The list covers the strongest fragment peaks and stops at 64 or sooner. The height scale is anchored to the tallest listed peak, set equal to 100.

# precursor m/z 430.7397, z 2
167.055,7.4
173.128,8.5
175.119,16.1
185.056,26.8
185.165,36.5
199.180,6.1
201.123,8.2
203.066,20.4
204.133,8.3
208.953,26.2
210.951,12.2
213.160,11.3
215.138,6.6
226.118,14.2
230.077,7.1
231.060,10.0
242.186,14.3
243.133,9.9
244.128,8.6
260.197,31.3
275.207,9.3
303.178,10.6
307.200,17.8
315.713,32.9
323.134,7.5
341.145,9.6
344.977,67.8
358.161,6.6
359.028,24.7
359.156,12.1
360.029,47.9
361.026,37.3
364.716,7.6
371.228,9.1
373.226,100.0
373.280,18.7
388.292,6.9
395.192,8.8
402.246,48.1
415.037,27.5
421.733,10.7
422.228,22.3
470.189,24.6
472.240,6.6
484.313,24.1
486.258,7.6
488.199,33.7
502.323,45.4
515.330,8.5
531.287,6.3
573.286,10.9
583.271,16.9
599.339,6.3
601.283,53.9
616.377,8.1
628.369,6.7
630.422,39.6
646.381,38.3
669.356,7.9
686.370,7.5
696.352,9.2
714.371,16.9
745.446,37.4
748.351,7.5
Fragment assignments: 260.197: y2 +LK, 373.280: y3 +L, 502.323: y4 +E, 630.422: y5 +K, 315.713: y5²⁺, 745.446: y6 +D, 373.226: y6²⁺, 231.060: b2 +DD, 359.156: b3 +K, 488.199: b4 +E, 601.283: b5 +L, 714.371: b6 +L, 242.186: y2-H2O, 484.313: y4-H2O, 307.200: y5-NH3²⁺, 364.716: y6-NH3²⁺, 341.145: b3-H2O, 470.189: b4-H2O, 583.271: b5-H2O, 696.352: b6-H2O, 203.066: a2, 573.286: a5, 686.370: a6, 421.733: p-H2O²⁺, 422.228: p-NH3²⁺, 215.138: int(EL-CO), 243.133: int(EL), 244.128: int(DK), 371.228: int(KEL), 486.258: int(DKEL)
Candidate: DDKELLK
Conf.: 99%
Mods: none | Calculated mass: 859.4651 Da | Precursor error: -0.3 ppm | Bonds covered: 6 of 6 | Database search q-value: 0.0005 | Protein: Cytochrome c peroxidase (cpx, O66533) | Position in protein: 22-28 | Species: Aquifex aeolicus | Neutral mass: 859.465 Da | Termini: one end was not made by the enzyme

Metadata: Sample origin: Aquifex aeolicus. Recorded for this sample: strain: VF5; material: cells; medium: SME mineral medium with thiosulfate under H2/CO2; time: late exponential phase; extract: total protein extract (5% SDS), S-Trap digestion. Digestion of the proteins employed trypsin. Setup: Q Exactive, HCD.